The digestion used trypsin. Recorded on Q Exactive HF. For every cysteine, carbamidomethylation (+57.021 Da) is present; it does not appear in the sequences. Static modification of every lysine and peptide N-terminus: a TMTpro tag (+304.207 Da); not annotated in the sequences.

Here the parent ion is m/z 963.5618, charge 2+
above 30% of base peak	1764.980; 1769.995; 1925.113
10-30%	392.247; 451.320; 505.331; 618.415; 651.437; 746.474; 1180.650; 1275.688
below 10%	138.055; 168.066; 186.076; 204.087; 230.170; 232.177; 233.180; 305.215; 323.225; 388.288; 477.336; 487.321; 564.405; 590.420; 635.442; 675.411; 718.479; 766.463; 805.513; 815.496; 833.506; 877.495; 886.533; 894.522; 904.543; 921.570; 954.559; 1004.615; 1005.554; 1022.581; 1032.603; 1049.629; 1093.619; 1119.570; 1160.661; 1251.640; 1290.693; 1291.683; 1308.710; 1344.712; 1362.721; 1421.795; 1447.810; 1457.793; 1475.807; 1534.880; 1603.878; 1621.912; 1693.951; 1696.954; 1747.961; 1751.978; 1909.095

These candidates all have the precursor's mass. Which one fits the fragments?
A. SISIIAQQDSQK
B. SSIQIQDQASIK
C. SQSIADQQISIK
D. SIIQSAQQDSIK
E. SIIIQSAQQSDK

Answer: D
Ion matches (b and y): 6 for A, 10 for B, 8 for C, 22 for D and 8 for E.

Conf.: 99%
Assigned peaks:
305.215 intact tag
392.247 b1
451.320 y1
477.336 a2
487.321 b2-18
505.331 b2
564.405 y2
590.420 a3
618.415 b3
651.437 y3
718.479 a4
746.474 b4
766.463 y4
805.513 a5
815.496 b5-18
833.506 b5
877.495 y5-17
886.533 b6-18
894.522 y5
904.543 b6
954.559 p-18^2
1005.554 y6-17
1022.581 y6
1032.603 b7
1093.619 y7
1160.661 b8
1180.650 y8
1275.688 b9
1290.693 y9-18
1291.683 y9-17
1308.710 y9
1344.712 b10-18
1362.721 b10
1421.795 y10
1447.810 a11
1457.793 b11-18
1475.807 b11
1534.880 y11